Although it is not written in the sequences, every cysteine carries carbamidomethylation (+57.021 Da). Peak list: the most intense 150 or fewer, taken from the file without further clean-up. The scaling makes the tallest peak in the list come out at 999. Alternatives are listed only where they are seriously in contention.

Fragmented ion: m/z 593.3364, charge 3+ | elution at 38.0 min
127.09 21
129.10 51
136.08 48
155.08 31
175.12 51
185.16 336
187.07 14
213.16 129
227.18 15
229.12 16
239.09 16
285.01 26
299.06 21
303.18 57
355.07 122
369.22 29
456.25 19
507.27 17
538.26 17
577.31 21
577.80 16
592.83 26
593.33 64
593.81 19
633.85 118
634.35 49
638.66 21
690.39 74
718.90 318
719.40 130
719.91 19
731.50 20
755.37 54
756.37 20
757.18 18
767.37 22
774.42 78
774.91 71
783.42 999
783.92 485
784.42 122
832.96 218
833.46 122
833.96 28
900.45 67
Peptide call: IVEGILK(gg)RPPEEQR - near certain
Modified residues: a diglycine remnant of ubiquitin on K7
Chemical formula: C77H132N24O24
Mass error: +1.5 ppm
Bonds covered: 10 of 13
Source protein: Elongin-B (Elob, P62869)
Precursor neutral mass: 1776.987 Da
Residues the ladder does not order: P9-E12
Explained peaks:
y12^2	783.42
y12^2+i	783.92
a2	185.16
y11^2	718.90
y13^2	832.96
y11^2+i	719.40
b2	213.16
y12^2+2i	784.42
y13^2+i	833.46
y9^2	633.85
y12-H2O^2	774.42
y10^2	690.39
y12-H2O^2+i	774.91
y2	303.18
y6	755.37
y1	175.12
y9^2+i	634.35
y13^2+2i	833.96
y8^2	577.31
y7^2	456.25
y11^2+2i	719.91
y8^2+i	577.80
internal VE	229.12
internal IL	227.18
internal EG	187.07

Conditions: Organism of origin: Mus musculus. Recorded for this sample: material: macrophages; treatment: lipopolysaccharide; extract: K-ε-GG ubiquitin remnant peptide enrichment. The peptides come from proteins digested with trypsin. Spectra from Q Exactive, fragmentation method HCD.